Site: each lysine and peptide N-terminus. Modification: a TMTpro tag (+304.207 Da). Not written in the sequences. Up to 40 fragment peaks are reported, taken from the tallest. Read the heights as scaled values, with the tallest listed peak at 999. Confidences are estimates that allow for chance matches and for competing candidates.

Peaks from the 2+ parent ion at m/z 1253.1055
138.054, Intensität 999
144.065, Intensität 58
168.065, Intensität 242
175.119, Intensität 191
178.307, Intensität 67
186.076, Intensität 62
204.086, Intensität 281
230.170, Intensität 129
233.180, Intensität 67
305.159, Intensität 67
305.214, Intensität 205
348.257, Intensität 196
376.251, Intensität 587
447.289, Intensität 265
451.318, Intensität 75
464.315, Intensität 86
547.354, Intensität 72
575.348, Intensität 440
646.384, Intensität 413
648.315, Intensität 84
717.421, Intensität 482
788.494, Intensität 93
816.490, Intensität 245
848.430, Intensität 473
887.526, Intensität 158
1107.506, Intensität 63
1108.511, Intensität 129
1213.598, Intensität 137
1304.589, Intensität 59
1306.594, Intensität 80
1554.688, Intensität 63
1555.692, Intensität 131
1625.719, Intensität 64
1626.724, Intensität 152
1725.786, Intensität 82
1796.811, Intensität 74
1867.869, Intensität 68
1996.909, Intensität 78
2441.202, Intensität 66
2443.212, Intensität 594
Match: AAQAAVASYNM[Oxidation]GSDSLYYFR - 0.99
PTMs: oxidation on M11; Precursor mass error: -0.1 ppm; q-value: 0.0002; From protein: Cystatin E/M (Cst6, Q9D1B1); Position in protein: 51-70; Neutral mass: 2504.196 Da
Assigned peaks:
376.251,b1
717.421,b5
848.430,y6
575.348,b3
646.384,b4
447.289,b2
816.490,b6
305.214,cleaved tag
348.257,a1
175.119,y1
887.526,b7
788.494,a6
648.315,y4
547.354,a3
305.159,y2-NH3
1625.719,y14-CH4SO
1107.506,y9
1554.688,y13-CH4SO
1304.589,y11-CH4SO

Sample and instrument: Source organism: Mus musculus. The sample: strain: C57BL/6J; genotype: wild type; mixed in run: ages 6, 15, 24 and 30 months. The protease used was trypsin. Note that the instrument was Orbitrap Fusion Lumos.